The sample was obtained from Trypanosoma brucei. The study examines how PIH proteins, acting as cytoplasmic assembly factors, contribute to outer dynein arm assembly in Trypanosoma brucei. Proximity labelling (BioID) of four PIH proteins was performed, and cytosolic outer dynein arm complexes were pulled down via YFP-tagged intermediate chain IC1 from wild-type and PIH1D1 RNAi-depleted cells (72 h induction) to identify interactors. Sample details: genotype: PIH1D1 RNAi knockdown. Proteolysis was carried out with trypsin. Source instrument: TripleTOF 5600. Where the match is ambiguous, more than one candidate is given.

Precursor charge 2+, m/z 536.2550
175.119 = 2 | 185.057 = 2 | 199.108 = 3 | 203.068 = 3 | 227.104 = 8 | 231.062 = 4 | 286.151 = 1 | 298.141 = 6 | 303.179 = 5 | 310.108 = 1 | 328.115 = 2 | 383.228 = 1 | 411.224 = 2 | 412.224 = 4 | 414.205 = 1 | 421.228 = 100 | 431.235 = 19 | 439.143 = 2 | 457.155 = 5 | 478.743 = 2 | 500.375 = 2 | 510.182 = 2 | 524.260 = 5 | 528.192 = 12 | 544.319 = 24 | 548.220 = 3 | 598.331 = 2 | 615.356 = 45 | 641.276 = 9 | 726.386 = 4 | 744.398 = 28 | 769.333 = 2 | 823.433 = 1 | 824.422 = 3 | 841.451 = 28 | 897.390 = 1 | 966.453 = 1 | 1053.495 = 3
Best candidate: DDPEAIQQR, near certain, 99%
PTMs: none
Molecular formula: C43H70N14O18
Monoisotopic mass: 1070.4993 Da
Intensity explained: 95%
Bond coverage: 8 of 8
Protein's organism: Trypanosoma brucei
Order not fixed by the main ion series: none
Peaks accounted for:
175.119: y1
303.179: y2
431.235: y3
544.319: y4
615.356: y5
744.398: y6
841.451: y7
421.228: y7^2
478.743: y8^2
231.062: b2
328.115: b3
457.155: b4
528.192: b5
641.276: b6
769.333: b7
897.390: b8
286.151: y2-NH3
414.205: y3-NH3
598.331: y5-NH3
726.386: y6-H2O
823.433: y7-H2O
824.422: y7-NH3
412.224: y7-H2O^2
439.143: b4-H2O
510.182: b5-H2O
203.068: a2
199.108: int(PE-CO)
227.104: int(PE)
298.141: int(PEA)
411.224: int(PEAI)